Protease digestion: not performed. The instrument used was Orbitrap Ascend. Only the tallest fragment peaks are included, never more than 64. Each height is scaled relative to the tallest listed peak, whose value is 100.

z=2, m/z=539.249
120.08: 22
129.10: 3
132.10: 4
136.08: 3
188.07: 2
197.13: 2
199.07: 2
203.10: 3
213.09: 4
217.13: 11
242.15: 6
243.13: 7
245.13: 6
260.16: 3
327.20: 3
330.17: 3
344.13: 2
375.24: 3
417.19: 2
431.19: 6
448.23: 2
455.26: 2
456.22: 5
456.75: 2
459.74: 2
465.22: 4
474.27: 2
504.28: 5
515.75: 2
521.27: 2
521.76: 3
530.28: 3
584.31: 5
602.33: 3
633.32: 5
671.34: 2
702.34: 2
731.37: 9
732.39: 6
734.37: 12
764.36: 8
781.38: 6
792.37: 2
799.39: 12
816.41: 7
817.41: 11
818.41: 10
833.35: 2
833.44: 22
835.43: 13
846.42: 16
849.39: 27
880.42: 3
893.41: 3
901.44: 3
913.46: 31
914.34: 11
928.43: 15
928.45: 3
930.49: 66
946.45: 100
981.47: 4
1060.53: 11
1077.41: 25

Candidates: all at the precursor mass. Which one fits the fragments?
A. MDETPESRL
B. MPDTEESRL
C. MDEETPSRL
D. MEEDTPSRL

B: MPDTEESRL.

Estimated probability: 99%
What each peak is: 132.10 y1, 344.13 b3, 375.24 y3, 504.28 y4, 633.32 y5, 734.37 y6, 849.39 y7, 928.43 y8-H2O, 946.45 y8
Probably co-isolated: FPTKQESQL [z=2] - 245.13 b2, 260.16 y2, 474.27 b4, 602.33 b5, 731.37 b6, 732.39 y6, 818.41 b7, 833.44 y7, 930.49 y8